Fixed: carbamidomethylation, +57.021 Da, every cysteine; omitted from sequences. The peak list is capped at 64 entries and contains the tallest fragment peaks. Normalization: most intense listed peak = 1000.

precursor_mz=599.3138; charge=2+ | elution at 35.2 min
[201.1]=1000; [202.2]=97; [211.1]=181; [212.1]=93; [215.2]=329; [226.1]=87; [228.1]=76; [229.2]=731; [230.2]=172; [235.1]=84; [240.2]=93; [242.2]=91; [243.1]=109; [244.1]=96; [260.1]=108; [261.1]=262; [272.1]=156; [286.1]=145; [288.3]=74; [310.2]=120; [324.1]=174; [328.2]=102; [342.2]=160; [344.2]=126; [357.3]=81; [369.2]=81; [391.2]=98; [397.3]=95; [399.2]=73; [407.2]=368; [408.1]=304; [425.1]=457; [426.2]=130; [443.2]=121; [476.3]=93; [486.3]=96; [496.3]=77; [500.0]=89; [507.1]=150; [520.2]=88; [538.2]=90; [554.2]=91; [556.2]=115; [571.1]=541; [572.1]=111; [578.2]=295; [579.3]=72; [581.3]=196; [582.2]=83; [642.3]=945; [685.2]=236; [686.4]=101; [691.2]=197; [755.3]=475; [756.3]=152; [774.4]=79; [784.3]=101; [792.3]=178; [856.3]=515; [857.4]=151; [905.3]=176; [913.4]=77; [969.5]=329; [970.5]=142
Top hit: EVLTLAYM(+15.99)NK, 99%
Precursor error: +1.6 ppm; Intensity explained: 57%; Bonds covered: 6 of 9; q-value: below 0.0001; Observed mass: 1196.613 Da
Ion assignments:
a2: 201.1
y5: 642.3
b2: 229.2
y4: 571.1
y7: 856.3
y6: 755.3
b4-18: 425.1
y8: 969.5
y2: 261.1
b2-18: 211.1
b3-18: 324.1
b3: 342.2
y6 13C: 756.3
y7 13C: 857.4
y8 13C: 970.5
b4-18 13C: 426.2
b4: 443.2
b5: 556.2
y4 13C: 572.1
y2-18: 243.1
y3-17: 391.2
y4-17: 554.2
b5-18: 538.2

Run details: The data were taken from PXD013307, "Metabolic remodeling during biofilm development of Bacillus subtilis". Sampled organism(s): Bacillus subtilis subsp. subtilis NCIB 3610 = ATCC 6051 = DSM 10. Recorded for this sample: strain: NCIB 3610; material: pellicle biofilm cells; time: 32 h. The digesting enzyme was trypsin. Note that fragmentation was by HCD. Fragments were measured at unit resolution, so match them within 0.5 m/z.